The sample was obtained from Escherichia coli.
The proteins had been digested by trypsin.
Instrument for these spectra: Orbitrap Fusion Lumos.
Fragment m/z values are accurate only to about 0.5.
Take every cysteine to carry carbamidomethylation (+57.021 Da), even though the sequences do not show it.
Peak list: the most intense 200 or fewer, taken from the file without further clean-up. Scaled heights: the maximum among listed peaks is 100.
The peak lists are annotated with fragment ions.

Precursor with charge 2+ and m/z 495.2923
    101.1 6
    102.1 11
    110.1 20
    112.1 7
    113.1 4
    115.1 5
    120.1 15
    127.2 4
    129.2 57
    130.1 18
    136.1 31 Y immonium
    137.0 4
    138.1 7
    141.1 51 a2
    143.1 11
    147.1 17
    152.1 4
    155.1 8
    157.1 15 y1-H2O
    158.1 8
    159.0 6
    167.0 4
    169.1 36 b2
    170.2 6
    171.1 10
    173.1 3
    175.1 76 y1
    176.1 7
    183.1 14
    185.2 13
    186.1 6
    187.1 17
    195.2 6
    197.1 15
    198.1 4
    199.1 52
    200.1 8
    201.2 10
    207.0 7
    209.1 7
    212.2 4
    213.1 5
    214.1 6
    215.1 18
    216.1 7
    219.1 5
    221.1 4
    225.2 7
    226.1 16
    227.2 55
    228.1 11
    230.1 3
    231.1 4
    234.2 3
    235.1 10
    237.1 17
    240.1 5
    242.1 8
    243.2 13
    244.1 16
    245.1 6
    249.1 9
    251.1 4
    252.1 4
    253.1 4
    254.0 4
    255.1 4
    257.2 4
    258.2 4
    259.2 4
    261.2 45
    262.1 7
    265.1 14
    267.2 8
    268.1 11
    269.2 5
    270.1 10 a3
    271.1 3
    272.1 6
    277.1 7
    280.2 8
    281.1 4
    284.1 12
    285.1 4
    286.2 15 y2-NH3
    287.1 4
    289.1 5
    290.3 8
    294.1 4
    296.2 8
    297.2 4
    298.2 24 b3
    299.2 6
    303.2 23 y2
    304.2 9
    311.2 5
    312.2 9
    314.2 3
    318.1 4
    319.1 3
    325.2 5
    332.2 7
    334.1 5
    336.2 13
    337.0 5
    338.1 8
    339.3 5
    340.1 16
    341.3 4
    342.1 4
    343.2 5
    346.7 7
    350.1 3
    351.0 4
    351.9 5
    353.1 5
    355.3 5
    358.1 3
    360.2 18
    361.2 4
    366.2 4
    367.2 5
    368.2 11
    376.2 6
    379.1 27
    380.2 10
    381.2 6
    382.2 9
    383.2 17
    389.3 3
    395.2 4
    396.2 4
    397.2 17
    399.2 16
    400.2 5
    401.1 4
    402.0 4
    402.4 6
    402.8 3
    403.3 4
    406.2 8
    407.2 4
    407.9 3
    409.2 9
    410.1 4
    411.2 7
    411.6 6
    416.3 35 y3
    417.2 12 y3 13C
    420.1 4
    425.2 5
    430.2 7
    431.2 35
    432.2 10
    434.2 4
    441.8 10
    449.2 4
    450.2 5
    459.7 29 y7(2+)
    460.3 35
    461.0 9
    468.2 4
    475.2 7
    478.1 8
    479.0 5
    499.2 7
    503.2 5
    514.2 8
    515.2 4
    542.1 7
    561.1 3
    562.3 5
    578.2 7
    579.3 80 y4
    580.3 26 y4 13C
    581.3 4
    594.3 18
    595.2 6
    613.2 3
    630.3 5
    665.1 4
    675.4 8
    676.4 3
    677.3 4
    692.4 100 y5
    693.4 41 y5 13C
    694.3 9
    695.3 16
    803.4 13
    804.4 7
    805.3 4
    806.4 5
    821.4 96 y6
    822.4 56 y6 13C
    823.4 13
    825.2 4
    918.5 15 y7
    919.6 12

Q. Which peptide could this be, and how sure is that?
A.
1. APELYLKR (confident, 99%)

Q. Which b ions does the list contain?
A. b2 and b3.

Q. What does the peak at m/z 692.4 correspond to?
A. The ion y5 gives the peak at m/z 692.4; it corresponds to the last 5 residues (LYLKR), charge 1+.

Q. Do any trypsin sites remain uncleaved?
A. Missed sites: 1, after K7.